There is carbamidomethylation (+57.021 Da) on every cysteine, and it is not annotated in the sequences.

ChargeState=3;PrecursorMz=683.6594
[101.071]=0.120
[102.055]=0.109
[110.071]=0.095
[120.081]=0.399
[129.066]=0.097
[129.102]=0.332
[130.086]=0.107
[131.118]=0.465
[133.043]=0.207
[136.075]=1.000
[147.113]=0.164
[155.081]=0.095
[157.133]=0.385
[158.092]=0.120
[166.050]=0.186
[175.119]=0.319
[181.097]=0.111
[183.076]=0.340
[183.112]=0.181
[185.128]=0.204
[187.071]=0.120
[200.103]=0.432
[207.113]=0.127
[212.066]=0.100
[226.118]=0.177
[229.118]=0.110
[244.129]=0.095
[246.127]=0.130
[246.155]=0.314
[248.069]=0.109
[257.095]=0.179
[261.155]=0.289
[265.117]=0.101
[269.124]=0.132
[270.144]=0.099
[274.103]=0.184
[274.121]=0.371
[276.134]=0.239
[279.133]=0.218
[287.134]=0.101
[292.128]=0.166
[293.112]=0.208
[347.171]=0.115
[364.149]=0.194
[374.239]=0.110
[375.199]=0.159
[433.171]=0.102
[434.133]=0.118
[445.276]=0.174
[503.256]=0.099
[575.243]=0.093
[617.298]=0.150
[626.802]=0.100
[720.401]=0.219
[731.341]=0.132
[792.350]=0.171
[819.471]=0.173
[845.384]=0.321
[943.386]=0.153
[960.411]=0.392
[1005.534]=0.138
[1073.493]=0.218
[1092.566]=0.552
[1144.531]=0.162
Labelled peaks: 175.12 [y1 +R], 246.16 [y2 +A], 375.20 [y3 +E], 503.26 [y4 +Q], 617.30 [y5 +N], 731.34 [y6 +N], 845.38 [y7 +N], 960.41 [y8 +D], 1073.49 [y9 +L], 1144.53 [y10 +A], 200.10 [b2 +AQ], 287.13 [b3 +S], 792.35 [b8], 158.09 [y1-NH3], 943.39 [y8-NH3], 183.08 [b2-NH3], 269.12 [b3-H2O], 364.15 [int. AYE], 101.07 [immonium Q], 102.06 [immonium E], 136.08 [immonium Y]
Suggested sequence: AQSAYEAALALDNNNQEAR
Confidence: 99%
Modifications: none
Theoretical neutral mass: 2047.9559 Da
Error: +0.2 ppm
Intensity explained: 39%
Bond coverage: 13 of 18
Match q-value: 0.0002
From protein: Stress-induced-phosphoprotein 1 (bma-sti-1, A0A0J9Y4X1)
Residues: 226-244
Taxon: Brugia malayi
Neutral mass: 2047.956 Da
Probably mixed in: ICSGEVFQALNK (2+, m/z 683.34): 147.11 [y1], 261.16 [y2], 274.12 [b2], 374.24 [y3], 445.28 [y4], 720.40 [y6], 819.47 [y7], 1005.53 [y9], 1092.57 [y10]

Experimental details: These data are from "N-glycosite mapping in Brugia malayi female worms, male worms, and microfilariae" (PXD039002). Sample origin: Brugia malayi. Experimental condition: material: microfilariae; time: microfilariae; treatment: PNGase F deglycosylation in 18O water; extract: total tryptic peptides (no enrichment). Enzyme: trypsin. Peptides were fragmented with HCD and the spectra were recorded on Q Exactive.